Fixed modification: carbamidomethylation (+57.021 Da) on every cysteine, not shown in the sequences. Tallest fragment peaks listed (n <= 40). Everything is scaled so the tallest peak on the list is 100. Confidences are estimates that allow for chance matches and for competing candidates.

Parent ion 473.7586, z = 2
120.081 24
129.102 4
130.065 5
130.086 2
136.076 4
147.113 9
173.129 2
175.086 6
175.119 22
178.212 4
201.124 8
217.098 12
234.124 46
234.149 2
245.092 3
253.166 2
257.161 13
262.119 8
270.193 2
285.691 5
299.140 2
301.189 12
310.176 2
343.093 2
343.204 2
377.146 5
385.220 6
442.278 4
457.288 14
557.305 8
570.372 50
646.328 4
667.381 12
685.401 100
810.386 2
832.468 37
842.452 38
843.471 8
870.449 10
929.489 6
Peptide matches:
#1 NFDLRPGK (near certain)
Mods: none | Intensity explained: 66% | Cleavages seen: 6 of 7 | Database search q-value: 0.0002 | Precursor neutral mass: 945.503 Da
Peak annotations:
120.081 24 imm F
129.102 4 y1-18
130.065 5 ?
130.086 2 y1-17
136.076 4 ?
147.113 9 y1
173.129 2 ?
175.086 6 ?
175.119 22 ?
178.212 4 ?
201.124 8 ?
217.098 12 ?
234.124 46 a2
234.149 2 ?
245.092 3 b2-17
253.166 2 ?
257.161 13 ?
262.119 8 b2
270.193 2 internal LR
285.691 5 y5^2+
299.140 2 ?
301.189 12 y3
310.176 2 ?
343.093 2 ?
343.204 2 y6^2+
377.146 5 b3
385.220 6 internal DLR
442.278 4 ?
457.288 14 y4
557.305 8 ?
570.372 50 y5
646.328 4 b5
667.381 12 ?
685.401 100 y6
810.386 2 ?
832.468 37 y7
842.452 38 ?
843.471 8 ?
870.449 10 ?
929.489 6 ?

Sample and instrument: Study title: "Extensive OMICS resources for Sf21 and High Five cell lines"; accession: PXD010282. Species listed for the study: Spodoptera frugiperda and Trichoplusia ni. Digestion: trypsin. Peaks come from MaxQuant's processed lists, in which most multiply charged fragments are given as 1+.